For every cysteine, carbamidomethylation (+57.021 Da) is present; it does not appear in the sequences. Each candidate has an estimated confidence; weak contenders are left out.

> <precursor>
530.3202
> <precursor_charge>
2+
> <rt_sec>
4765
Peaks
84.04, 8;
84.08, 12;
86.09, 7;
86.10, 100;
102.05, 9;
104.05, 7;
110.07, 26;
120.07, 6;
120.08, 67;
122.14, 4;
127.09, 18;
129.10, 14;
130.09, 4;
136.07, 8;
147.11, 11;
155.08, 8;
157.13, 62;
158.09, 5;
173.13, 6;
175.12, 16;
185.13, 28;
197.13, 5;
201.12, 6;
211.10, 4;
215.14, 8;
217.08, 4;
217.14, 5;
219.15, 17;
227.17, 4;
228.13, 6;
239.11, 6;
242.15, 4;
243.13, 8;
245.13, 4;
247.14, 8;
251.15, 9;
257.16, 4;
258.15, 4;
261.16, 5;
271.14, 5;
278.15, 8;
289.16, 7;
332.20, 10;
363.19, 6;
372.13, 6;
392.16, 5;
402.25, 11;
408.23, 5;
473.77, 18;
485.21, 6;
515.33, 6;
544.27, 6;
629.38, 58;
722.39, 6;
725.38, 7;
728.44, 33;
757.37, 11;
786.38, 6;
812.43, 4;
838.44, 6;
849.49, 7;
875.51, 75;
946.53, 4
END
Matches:
  AIFVNLLNR	99%
PTMs: none; Theoretical neutral mass: 1058.6237 Da; Error: +2.1 ppm; Bond coverage: 7 of 8; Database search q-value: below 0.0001
Identified fragments:
- imm L/I, 86.10
- imm F, 120.08
- a2, 157.13
- y1-17, 158.09
- y1, 175.12
- b2, 185.13
- internal-FV-28, 219.15
- internal-LL, 227.17
- internal-NL, 228.13
- internal-FV, 247.14
- internal-IF, 261.16
- y2, 289.16
- b3, 332.20
- y3, 402.25
- y4, 515.33
- y5, 629.38
- y6, 728.44
- y7, 875.51

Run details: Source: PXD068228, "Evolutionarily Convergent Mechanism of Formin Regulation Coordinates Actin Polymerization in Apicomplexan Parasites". Source species: Toxoplasma gondii ME49. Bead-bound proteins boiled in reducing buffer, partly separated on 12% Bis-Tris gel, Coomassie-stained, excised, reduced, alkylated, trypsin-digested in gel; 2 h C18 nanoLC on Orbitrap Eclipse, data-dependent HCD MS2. The sample: strain: ME49; extract: in-gel tryptic digest. Protein digestion was performed with trypsin. Acquisition was done on Orbitrap Eclipse.